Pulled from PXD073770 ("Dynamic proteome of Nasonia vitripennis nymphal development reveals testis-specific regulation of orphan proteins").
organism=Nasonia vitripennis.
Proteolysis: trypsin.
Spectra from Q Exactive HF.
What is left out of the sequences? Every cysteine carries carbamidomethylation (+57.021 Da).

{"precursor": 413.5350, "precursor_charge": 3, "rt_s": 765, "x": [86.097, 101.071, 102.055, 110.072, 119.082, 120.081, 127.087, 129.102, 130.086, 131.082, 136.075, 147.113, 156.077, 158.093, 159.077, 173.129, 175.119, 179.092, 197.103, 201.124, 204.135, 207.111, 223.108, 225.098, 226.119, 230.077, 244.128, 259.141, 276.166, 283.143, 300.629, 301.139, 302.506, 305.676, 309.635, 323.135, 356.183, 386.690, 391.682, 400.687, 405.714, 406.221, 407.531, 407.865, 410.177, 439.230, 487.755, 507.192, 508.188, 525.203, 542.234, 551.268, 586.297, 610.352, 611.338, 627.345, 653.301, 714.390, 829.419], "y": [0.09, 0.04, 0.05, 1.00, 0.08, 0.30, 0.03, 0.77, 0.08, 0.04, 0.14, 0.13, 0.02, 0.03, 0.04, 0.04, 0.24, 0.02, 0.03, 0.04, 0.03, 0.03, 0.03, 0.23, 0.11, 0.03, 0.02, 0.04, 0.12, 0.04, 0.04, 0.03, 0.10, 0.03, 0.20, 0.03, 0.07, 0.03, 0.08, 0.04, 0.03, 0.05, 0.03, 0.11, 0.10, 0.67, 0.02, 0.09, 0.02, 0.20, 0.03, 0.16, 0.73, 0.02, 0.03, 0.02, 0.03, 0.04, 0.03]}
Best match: HSANDKFYTR (prob. 99%)
Formula: C54H79N17O17; Calculated monoisotopic mass: 1237.5840 Da; Error: -0.7 ppm; Cleavages seen: 8 of 9; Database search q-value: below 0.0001
Peak identities: H immonium = 110.072, F immonium = 120.081, SA-CO internal = 131.082, Y immonium = 136.075, y1-NH3 = 158.093, SA internal = 159.077, y1 = 175.119, a2 = 197.103, b2 = 225.098, ND internal = 230.077, DK internal = 244.128, y2-NH3 = 259.141, y2 = 276.166, b7-H2O^2 = 391.682, b7^2 = 400.687, p-H2O^3 = 407.531, b4 = 410.177, y3 = 439.230, b5-H2O = 507.192, b5 = 525.203, y9^2 = 551.268, y4 = 586.297, b6 = 653.301, y5 = 714.390, y6 = 829.419